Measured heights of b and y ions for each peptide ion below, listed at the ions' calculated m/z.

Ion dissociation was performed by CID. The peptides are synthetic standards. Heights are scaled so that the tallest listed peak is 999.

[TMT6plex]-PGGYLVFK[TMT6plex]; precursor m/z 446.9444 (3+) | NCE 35
376.276 130 y1
506.805 40 y7++
523.344 999 y2
604.329 30 b4
622.413 220 y3
735.497 30 y4

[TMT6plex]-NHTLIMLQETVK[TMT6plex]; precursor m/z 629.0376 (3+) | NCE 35
291.664 23 b3++
348.206 80 b4++
376.276 953 y1
404.748 344 b5++
417.250 57 y5++
470.268 436 b6++
473.792 46 y6++
475.344 448 y2
481.272 23 b2
526.810 471 b7++
539.312 23 y7++
576.392 597 y3
582.320 138 b3
590.839 539 b8++
655.360 999 b9++
705.434 781 y4
755.418 459 b11++
808.488 126 b5
833.493 207 y5
939.528 92 b6
946.577 46 y6
1052.612 115 b7
1077.618 23 y7
1180.671 11 b8

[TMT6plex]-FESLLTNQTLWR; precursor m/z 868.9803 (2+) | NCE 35
361.198 90 y2
377.239 360 b1
459.743 10 y7++
474.282 110 y3
506.281 779 b2
572.827 10 y9++
575.330 160 y4
593.313 569 b3
680.865 70 y11++
703.389 160 y5
706.397 719 b4
817.432 270 y6
819.481 859 b5
918.479 699 y7
920.529 310 b6
1031.563 739 y8
1034.572 180 b7
1144.647 410 y9
1162.631 210 b8
1231.679 999 y10
1263.678 210 b9
1360.722 460 y11
1376.762 330 b10
1562.842 230 b11